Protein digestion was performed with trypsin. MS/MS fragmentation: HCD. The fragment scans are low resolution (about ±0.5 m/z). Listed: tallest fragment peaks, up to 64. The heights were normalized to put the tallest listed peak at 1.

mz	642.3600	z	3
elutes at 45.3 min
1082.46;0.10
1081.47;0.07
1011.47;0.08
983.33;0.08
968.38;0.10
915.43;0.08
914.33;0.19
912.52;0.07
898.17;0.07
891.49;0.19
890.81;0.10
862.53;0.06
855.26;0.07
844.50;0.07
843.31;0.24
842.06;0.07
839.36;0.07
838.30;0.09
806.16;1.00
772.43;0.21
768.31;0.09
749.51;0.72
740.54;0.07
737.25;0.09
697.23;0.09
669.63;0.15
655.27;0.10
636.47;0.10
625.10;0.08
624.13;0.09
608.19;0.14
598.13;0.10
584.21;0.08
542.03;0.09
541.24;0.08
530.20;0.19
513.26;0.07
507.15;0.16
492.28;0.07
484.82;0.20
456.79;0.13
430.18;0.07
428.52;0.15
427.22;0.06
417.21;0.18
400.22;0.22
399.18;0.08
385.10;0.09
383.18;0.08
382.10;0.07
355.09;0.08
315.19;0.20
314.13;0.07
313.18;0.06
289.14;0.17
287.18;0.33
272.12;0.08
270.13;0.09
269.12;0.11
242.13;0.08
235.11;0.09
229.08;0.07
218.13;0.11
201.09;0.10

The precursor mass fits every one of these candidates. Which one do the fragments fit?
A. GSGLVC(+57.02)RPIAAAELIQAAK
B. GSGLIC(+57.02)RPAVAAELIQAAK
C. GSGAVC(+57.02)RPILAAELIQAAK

It's B: GSGLIC(+57.02)RPAVAAELIQAAK. In terms of matched b and y ions, the counts are 15 for A, 20 for B and 14 for C.

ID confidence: 99%
Marked peaks:
218.13,y(2)+
289.14,y(3)+
417.21,y(4)+
530.20,y(5)+
772.43,y(7)+
843.31,y(8)+
914.33,y(9)+
507.15,y(10)++
669.63,y(13)++
749.51,y(14)++
806.16,y(15)++
862.53,y(16)++
891.49,y(17)++
315.19,b(4)+
912.52,b(9)+
456.79,b(9)++
1011.47,b(10)+
1082.46,b(11)+
542.03,b(11)++
201.09,y(2)-NH3+
272.12,y(3)-NH3+
399.18,y(4)-H2O+
513.26,y(5)-NH3+
740.54,y(14)-H2O++
287.18,a(4)+
400.22,y(4)-NH3+ or a(5)+
636.47,precursor-H2O+++
844.50,y(8)+ 13C
915.43,y(9)+ 13C